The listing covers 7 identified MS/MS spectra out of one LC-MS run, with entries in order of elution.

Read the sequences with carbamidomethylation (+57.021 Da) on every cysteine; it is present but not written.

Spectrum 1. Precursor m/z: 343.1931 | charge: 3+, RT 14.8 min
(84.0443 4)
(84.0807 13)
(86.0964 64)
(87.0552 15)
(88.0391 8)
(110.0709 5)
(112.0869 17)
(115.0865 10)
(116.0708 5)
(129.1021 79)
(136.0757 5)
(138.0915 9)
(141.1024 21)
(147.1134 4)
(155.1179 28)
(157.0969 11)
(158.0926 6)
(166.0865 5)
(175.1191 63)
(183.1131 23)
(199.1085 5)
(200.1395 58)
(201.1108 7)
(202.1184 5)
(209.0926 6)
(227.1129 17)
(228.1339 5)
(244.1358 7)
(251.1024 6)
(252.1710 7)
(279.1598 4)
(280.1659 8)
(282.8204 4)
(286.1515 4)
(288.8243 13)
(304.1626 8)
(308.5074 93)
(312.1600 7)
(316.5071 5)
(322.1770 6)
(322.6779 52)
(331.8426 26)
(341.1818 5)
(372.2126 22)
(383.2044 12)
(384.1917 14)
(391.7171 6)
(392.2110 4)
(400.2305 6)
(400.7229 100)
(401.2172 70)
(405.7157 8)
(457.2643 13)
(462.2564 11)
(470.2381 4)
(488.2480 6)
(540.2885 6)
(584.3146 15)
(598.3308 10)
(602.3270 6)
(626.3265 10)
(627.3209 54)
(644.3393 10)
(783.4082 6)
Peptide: NLGVSRPER, probability 99%
Mods: none | Error: +0.4 ppm | Cleavages seen: 8 of 8
Assignments: y7++ (400.7229) | internal GV-CO (129.1021) | y3 (401.2172) | imm L/I (86.0964) | y1 (175.1191) | a2 (200.1395) | y5-NH3 (627.3209) | y5++ (322.6779) | y6++ (372.2126) | imm R-NH3 (112.0869) | a1 (87.0552) | y3-NH3 (384.1917) | y8++ (457.2643) | y3-H2O (383.2044) | internal GV (157.0969) | y2 (304.1626) | y3++ (201.1108) | y7-H2O++ (391.7171) | internal GVSR (400.2305) | y1-NH3 (158.0926) | y7-NH3 (783.4082) | y4-NH3 (540.2885) | b2 (228.1339) | y4++ (279.1598) | imm E-H2O (84.0443) | y7-NH3++ (392.2110) | internal SRPE (470.2381) | y2-H2O (286.1515)

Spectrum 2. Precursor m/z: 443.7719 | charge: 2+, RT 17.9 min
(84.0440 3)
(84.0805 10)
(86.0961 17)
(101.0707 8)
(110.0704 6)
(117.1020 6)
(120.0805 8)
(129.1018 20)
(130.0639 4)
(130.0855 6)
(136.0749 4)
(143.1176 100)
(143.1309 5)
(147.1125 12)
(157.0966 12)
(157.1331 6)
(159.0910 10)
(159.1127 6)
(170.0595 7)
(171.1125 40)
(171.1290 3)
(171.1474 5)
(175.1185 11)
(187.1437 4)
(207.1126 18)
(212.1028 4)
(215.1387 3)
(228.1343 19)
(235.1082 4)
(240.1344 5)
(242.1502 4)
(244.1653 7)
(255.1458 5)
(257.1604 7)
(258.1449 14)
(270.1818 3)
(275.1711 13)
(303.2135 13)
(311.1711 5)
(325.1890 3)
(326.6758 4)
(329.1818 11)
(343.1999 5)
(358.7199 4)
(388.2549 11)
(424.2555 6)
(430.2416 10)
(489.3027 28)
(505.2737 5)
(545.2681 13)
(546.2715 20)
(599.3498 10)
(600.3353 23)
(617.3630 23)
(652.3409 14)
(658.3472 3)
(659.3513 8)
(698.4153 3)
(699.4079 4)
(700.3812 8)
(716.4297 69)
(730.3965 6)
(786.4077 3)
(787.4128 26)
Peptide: AVVQTLQK, probability 99%
Mods: none | Error: +1.0 ppm | Cleavages seen: 6 of 7
Assignments: a2 (143.1176) | y6 (716.4297) | b2 (171.1125) | y4 (489.3027) | y5-NH3 (600.3353) | y5 (617.3630) | y1-H2O (129.1018) | imm L/I (86.0961) | y2-NH3 (258.1449) | y2 (275.1711) | y1 (147.1125) | internal VQT (329.1818) | y3 (388.2549) | y5-H2O (599.3498) | imm K-NH3 (84.0805) | imm Q (101.0707) | y2-H2O (257.1604) | y1-NH3 (130.0855) | internal QTL (343.1999) | internal VQT-H2O (311.1711) | y6-NH3 (699.4079) | internal TL-CO (187.1437) | internal LQ (242.1502) | y6++ (358.7199) | internal TL (215.1387) | imm Q-NH3 (84.0440) | y6-H2O (698.4153) | internal QTL-H2O (325.1890) | b3 (270.1818)
Further peaks fit a co-eluting peptide: VGAIDSAPR, charge 2, m/z 443.24; its peaks: b2 (157.0966) | y1 (175.1185) | b3 (228.1343) | y4 (430.2416) | y5 (545.2681) | y6 (658.3472) | y8 (786.4077)

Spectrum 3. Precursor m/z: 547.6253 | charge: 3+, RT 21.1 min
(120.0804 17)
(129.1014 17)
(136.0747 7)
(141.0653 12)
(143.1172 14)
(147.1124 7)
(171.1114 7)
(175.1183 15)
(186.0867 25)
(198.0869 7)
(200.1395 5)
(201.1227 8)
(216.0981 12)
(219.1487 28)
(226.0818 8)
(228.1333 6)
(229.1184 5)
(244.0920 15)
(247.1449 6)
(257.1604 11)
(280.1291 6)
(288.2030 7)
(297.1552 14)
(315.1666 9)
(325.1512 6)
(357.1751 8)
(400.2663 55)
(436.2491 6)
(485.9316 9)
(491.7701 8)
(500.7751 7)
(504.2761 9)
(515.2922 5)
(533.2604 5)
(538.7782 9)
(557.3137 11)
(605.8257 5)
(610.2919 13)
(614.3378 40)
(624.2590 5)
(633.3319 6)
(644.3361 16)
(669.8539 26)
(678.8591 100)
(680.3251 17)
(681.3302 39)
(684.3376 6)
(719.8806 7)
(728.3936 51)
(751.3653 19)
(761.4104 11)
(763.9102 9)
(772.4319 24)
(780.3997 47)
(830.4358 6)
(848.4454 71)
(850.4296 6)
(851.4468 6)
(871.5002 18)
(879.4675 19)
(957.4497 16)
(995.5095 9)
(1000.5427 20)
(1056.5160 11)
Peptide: GGAVENLEVKEDPKR, probability 99%
Mods: none | Error: +0.7 ppm | Cleavages seen: 12 of 14
Assignments: y11++ (678.8591) | y3 (400.2663) | y12++ (728.3936) | y10++ (614.3378) | y11-H2O++ (669.8539) | b3 (186.0867) | y6 (772.4319) | y8 (1000.5427) | y7 (871.5002) | y5 (644.3361) | internal EN (244.0920) | y1 (175.1183) | internal AV-CO (143.1172) | internal EN-CO (216.0981) | y9++ (557.3137) | y12+++ (485.9316) | y13++ (763.9102) | internal ENL (357.1751) | internal EN-H2O (226.0818) | y8-H2O++ (491.7701) | internal VE-CO (201.1227) | internal AV (171.1114) | y8++ (500.7751) | y12-NH3++ (719.8806) | y7++ (436.2491) | internal NL (228.1333) | internal NL-CO (200.1395) | internal VE (229.1184) | y4 (515.2922) | y10-NH3++ (605.8257)
Further peaks fit a co-eluting peptide: VFSGTVATGQK, charge 2, m/z 547.80; its peaks: y1 (147.1124) | b2 (247.1449) | y5 (504.2761) | y8 (761.4104) | y9 (848.4454) | y10 (995.5095)

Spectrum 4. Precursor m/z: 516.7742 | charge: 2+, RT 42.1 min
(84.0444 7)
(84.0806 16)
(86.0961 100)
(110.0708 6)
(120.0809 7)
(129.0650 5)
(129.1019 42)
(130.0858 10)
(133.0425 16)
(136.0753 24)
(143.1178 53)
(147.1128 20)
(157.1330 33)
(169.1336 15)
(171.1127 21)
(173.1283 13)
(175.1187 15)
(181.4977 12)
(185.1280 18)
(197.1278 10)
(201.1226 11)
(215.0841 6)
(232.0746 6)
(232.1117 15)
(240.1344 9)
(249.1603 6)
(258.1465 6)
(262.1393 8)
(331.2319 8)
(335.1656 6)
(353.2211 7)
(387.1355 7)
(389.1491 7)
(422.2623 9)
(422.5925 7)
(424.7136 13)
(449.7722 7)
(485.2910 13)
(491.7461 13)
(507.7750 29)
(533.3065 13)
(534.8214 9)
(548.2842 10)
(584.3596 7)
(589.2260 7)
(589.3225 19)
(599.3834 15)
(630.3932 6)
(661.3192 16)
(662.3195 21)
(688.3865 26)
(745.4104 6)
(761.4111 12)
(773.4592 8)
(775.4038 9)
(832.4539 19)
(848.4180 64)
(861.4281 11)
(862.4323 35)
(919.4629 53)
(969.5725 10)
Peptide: LACVEEALK, probability 99%
Mods: only the fixed ones | Error: +1.7 ppm | Cleavages seen: 6 of 8
Assignments: imm L/I (86.0961) | y7 (848.4180) | y8 (919.4629) | y1-H2O (129.1019) | a2 (157.1330) | prec-H2O++ (507.7750) | y6 (688.3865) | y1 (147.1128) | y5 (589.3225) | b2 (185.1280) | imm C(cam) (133.0425) | imm K-NH3 (84.0806) | y7++ (424.7136) | y1-NH3 (130.0858) | y3 (331.2319) | imm E-H2O (84.0444) | internal CVE (389.1491)

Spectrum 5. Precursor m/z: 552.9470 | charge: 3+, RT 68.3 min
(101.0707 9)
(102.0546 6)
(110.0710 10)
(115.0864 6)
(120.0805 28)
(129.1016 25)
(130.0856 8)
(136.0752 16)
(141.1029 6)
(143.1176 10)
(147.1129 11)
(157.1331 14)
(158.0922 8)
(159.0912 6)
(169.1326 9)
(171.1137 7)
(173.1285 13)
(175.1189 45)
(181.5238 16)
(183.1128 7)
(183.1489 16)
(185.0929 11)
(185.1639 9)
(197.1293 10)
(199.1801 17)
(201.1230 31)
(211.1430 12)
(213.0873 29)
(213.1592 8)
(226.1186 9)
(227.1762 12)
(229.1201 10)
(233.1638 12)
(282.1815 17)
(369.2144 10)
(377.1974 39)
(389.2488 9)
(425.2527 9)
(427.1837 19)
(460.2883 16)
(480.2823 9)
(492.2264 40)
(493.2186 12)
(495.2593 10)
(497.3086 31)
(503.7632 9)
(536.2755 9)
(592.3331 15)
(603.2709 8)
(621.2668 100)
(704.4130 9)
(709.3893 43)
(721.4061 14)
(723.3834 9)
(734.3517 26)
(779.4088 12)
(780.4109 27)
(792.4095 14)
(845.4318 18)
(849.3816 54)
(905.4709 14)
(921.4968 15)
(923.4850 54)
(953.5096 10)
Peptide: KSPLAPDVDIEDMAR, probability 99%
Mods: none | Error: +0.2 ppm | Cleavages seen: 8 of 14
Assignments: y5 (621.2668) | b9 (923.4850) | y7 (849.3816) | y1 (175.1189) | b7 (709.3893) | y4 (492.2264) | y3 (377.1974) | internal DI-CO (201.1230) | b5 (497.3086) | internal PD (213.0873) | y6 (734.3517) | internal PDVD (427.1837) | internal PLA (282.1815) | internal PL-CO (183.1489) | b9-H2O (905.4709) | internal PL (211.1430) | internal SP (185.0929) | internal SPLA (369.2144) | internal DI (229.1201) | b5-NH3 (480.2823) | y1-NH3 (158.0922) | imm E (102.0546)

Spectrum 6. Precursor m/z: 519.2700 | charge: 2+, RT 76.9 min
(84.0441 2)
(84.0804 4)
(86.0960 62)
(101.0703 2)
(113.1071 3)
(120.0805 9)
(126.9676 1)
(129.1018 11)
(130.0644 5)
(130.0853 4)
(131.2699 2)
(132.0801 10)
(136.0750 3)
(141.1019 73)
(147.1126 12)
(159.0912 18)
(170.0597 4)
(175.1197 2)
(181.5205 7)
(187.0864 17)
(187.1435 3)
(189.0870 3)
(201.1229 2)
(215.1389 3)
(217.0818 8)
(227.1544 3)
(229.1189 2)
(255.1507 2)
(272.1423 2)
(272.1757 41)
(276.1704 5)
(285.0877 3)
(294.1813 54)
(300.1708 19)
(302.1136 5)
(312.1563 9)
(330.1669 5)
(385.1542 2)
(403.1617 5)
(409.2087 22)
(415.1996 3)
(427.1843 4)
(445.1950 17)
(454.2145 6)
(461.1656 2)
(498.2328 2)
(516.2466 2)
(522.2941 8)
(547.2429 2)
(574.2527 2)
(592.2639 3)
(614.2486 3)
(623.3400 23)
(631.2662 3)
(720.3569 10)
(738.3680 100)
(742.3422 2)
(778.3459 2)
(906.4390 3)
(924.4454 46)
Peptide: LWDTIDFK, probability 99%
Mods: none | Error: +2.4 ppm | Cleavages seen: 7 of 7
Assignments: y6 (738.3680) | imm L/I (86.0960) | y2 (294.1813) | y7 (924.4454) | a2 (272.1757) | y5 (623.3400) | y3 (409.2087) | b2 (300.1708) | imm W (159.0912) | internal DTID (445.1950) | y1 (147.1126) | y1-H2O (129.1018) | y6-H2O (720.3569) | imm F (120.0805) | internal DTI-H2O (312.1563) | internal DT (217.0818) | y4 (522.2941) | y7-NH3++ (454.2145) | internal DTI (330.1669) | internal WDT (403.1617) | y2-H2O (276.1704) | internal WD (302.1136) | imm K-NH3 (84.0804) | y1-NH3 (130.0853) | y7-H2O (906.4390) | b3 (415.1996) | internal TI (215.1389) | internal TI-CO (187.1435) | internal DT-CO (189.0870) | internal ID (229.1189) | b4 (516.2466) | internal ID-CO (201.1229) | internal WDT-H2O (385.1542) | b4-H2O (498.2328)

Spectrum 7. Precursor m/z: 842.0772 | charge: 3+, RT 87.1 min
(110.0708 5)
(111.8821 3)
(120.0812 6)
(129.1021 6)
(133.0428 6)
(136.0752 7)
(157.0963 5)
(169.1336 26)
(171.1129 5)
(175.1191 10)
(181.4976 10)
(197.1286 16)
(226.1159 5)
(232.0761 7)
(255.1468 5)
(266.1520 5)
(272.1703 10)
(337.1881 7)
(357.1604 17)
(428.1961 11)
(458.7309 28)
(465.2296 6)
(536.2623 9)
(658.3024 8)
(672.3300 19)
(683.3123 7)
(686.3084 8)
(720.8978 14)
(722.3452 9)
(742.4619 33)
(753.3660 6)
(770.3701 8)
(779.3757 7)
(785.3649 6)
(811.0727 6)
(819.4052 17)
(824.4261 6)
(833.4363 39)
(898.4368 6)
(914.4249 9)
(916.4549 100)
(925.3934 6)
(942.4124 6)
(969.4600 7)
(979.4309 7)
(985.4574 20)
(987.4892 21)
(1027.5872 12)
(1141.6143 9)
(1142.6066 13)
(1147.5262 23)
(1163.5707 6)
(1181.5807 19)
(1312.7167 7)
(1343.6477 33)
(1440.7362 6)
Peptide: GGGDASAGLVEAPVPVCAPPWAGSSSK, probability 90%
Mods: only the fixed ones | Error: +1.3 ppm | Cleavages seen: 12 of 26
Assignments: y9 (916.4549) | y13 (1343.6477) | y9++ (458.7309) | internal PV-CO (169.1336) | y11 (1147.5262) | y10 (987.4892) | b12 (985.4574) | b14 (1181.5807) | y13++ (672.3300) | y8 (819.4052) | internal PVC (357.1604) | internal PV (197.1286) | internal PVCA (428.1961) | b11 (914.4249) | y6 (536.2623) | y7 (722.3452) | b9 (686.3084) | y15++ (770.3701) | y10-H2O (969.4600) | internal CA (232.0761) | b10 (785.3649) | b14-H2O (1163.5707) | y9-H2O (898.4368) | y5 (465.2296) | y1-H2O (129.1021) | imm C(cam) (133.0428) | internal APP (266.1520) | internal GL (171.1129)

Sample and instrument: The sample is from Toxoplasma gondii ME49. Bead-bound proteins boiled in reducing buffer, partly separated on 12% Bis-Tris gel, Coomassie-stained, excised, reduced, alkylated, trypsin-digested in gel; 2 h C18 nanoLC on Orbitrap Eclipse, data-dependent HCD MS2. Digestion was done with trypsin. Instrument of acquisition: Orbitrap Eclipse.